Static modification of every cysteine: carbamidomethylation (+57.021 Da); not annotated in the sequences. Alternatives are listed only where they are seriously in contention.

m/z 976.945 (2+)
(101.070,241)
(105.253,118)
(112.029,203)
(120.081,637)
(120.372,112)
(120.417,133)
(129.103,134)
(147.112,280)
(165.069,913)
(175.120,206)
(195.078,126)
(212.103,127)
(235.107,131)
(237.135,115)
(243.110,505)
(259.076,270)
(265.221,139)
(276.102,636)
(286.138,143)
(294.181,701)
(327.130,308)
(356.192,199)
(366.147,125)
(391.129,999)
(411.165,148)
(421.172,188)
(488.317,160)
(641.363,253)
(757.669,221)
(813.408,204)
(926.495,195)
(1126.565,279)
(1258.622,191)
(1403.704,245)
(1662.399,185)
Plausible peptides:
1. M[Oxidation]QDASFMAELGDFTVFK, probability 99%
Calculated mass: 1951.8696 Da | Bonds covered: 8 of 16 | Source protein: Aspartate--tRNA(Asp/Asn) ligase (aspS, S6A155) | Protein positions: 300-316 | Neutral mass: 1951.875 Da | Order taken from the database: M1-Q2, A4-M7, A8-E9, G11-D12, F13-V15
Peak assignments:
(101.070,241) imm. Q
(105.253,118) none
(112.029,203) none
(120.081,637) imm. F
(120.372,112) none
(120.417,133) none
(129.103,134) y1-H2O
(147.112,280) y1
(165.069,913) none
(175.120,206) none
(195.078,126) none
(212.103,127) b2-CH4SO
(235.107,131) int(SF)
(237.135,115) none
(243.110,505) none
(259.076,270) b2-NH3
(265.221,139) none
(276.102,636) b2
(286.138,143) int(LGD)
(294.181,701) y2
(327.130,308) b3-CH4SO
(356.192,199) none
(366.147,125) int(SFM)
(391.129,999) b3
(411.165,148) none
(421.172,188) int(DASF)
(488.317,160) none
(641.363,253) y5
(757.669,221) none
(813.408,204) y7
(926.495,195) y8
(1126.565,279) y10
(1258.622,191) none
(1403.704,245) none
(1662.399,185) none

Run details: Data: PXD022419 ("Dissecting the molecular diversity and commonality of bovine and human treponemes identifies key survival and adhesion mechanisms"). Sample conditions: organism: Treponema pedis; material: cell pellet. The peptides result from digestion with trypsin. Recorded on Q Exactive.